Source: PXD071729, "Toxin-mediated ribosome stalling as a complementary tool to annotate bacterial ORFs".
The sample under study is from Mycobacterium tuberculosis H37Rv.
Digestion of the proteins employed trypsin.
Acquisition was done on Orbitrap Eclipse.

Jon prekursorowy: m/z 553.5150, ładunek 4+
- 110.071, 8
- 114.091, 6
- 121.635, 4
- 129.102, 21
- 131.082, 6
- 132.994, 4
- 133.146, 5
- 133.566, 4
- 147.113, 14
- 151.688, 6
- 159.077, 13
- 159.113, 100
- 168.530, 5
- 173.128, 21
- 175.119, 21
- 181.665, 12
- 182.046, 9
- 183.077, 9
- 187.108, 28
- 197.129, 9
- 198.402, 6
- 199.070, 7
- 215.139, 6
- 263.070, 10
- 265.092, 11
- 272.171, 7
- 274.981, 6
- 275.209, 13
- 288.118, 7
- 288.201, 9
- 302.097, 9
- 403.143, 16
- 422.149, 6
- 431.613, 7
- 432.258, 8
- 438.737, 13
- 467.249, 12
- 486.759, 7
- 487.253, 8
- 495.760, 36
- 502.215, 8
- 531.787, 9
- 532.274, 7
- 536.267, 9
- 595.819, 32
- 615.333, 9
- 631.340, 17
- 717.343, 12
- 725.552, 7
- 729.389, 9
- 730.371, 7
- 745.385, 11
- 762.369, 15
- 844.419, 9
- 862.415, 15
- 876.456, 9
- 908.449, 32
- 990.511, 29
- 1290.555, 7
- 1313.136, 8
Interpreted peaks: 110.071 immonium H; 129.102 y1-H2O; 131.082 internal TG-CO; 147.113 y1; 159.077 internal TG; 159.113 a2; 187.108 b2; 263.070 internal DM(ox); 275.209 y2; 288.118 internal TGE; 302.097 internal GED; 403.143 internal TGED; 438.737 y7^2+; 467.249 y8^2+; 486.759 y9-H2O^2+; 487.253 y9-NH3^2+; 495.760 y9^2+; 595.819 y11^2+; 631.340 y12^2+; 730.371 y14-CH4SO^2+; 762.369 y14^2+; 990.511 y9
Peptide candidates:
* SVTGEDVDM(ox)ASLGGPETHHKK 90%
Modifications: oxidation on M9
Molecular formula: C91H147N27O35S
Precursor mass error: +1.6 ppm
Intensity explained: 54%
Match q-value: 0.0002
From protein: Biotin-dependent acetyl-/propionyl-coenzyme A carboxylase beta6 subunit (accD6, P9WQH5)
Position in protein: 167-187
Observed mass: 2210.031 Da